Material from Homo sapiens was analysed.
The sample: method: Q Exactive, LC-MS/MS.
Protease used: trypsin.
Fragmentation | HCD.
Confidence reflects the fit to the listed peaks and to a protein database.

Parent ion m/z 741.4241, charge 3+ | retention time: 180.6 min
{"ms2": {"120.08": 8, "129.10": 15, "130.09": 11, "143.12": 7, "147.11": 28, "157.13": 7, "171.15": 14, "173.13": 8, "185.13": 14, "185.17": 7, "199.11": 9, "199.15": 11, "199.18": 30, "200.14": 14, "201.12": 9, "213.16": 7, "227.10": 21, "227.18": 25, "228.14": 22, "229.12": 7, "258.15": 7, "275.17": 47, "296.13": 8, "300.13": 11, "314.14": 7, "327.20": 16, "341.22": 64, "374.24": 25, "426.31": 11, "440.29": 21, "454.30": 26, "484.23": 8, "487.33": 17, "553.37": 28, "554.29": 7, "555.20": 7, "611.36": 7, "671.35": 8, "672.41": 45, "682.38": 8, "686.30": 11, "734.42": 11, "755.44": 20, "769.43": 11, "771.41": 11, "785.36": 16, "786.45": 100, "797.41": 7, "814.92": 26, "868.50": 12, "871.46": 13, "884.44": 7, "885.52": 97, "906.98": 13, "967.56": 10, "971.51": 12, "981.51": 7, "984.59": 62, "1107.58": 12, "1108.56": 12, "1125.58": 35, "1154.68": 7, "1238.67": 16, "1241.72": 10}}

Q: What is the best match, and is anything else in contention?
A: ILNLVSDPESGIVVNGQLVGAK
P(correct): 0.99
Other contenders: none close

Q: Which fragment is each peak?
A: 129.10 y1-H2O | 130.09 y1-NH3 | 147.11 y1 | 171.15 internal VV-CO | 185.17 internal LV-CO | 199.11 internal PE-CO | 199.15 internal VV | 199.18 a2 | 200.14 y2-H2O | 201.12 y2-NH3 | 213.16 internal LV | 227.10 internal PE | 227.18 b2 | 228.14 internal LN | 258.15 y3-NH3 | 275.17 y3 | 296.13 internal PES-H2O | 314.14 internal PES | 327.20 internal NLV | 341.22 b3 | 374.24 y4 | 426.31 a4 | 440.29 internal LNLV | 454.30 b4 | 487.33 y5 | 553.37 b5 | 672.41 y7 | 734.42 y15²⁺ | 755.44 b7 | 769.43 y8-NH3 | 786.45 y8 | 868.50 y9-NH3 | 885.52 y9 | 967.56 y10-NH3 | 984.59 y10 | 1107.58 b11-H2O | 1108.56 b11-NH3 | 1125.58 b11 | 1238.67 b12 | 1241.72 y13

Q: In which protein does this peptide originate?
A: Inter-alpha-trypsin inhibitor heavy chain H2 (ITIH2, P19823), residues 727 to 748.